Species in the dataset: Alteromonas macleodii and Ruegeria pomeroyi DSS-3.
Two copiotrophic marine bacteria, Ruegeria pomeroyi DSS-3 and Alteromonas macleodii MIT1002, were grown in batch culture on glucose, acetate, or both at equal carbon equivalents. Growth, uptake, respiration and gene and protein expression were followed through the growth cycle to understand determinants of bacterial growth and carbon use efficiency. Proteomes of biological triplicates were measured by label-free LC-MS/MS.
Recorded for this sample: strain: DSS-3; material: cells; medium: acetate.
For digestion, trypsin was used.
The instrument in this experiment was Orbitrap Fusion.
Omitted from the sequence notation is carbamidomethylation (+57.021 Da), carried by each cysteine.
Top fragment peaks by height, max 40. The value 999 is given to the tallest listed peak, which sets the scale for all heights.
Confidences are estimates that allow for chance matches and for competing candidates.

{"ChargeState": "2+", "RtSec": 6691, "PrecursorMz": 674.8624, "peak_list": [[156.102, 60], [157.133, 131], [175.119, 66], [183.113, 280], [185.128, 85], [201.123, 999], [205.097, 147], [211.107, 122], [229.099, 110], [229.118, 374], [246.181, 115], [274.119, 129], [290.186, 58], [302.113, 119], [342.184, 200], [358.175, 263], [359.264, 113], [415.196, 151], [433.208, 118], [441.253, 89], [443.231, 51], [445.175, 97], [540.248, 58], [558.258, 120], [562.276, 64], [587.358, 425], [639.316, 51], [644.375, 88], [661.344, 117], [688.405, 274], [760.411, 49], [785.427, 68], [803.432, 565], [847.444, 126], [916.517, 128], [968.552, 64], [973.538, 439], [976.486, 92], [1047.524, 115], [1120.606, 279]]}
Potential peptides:
1) EVFGIDTPMLVK - confident
Elemental formula: C62H101N13O18S
Theoretical neutral mass: 1347.7108 Da
Error: -0.4 ppm
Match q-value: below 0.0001
From protein: Cobaltochelatase subunit CobS (SPO2853, Q5LPJ5)
Protein's organism: Ruegeria pomeroyi
Fragment assignments:
* 201.123 = a2
* 205.097 = int FG
* 211.107 = b2-H2O
* 229.099 = int PM
* 229.118 = b2
* 246.181 = y2
* 342.184 = int PML
* 358.175 = b3-H2O
* 359.264 = y3
* 415.196 = b4-H2O
* 433.208 = b4
* 441.253 = int PMLV
* 443.231 = int TPML
* 445.175 = int DTPM
* 587.358 = y5
* 688.405 = y6
* 785.427 = y7-H2O
* 803.432 = y7
* 916.517 = y8
* 973.538 = y9
* 1120.606 = y10
Probably co-isolated: DWAESVVANMAR (2+, m/z 674.82): y1 175.119, b2 302.113, y5 562.276, y6 661.344, y7 760.411, y8 847.444, y9 976.486, y10 1047.524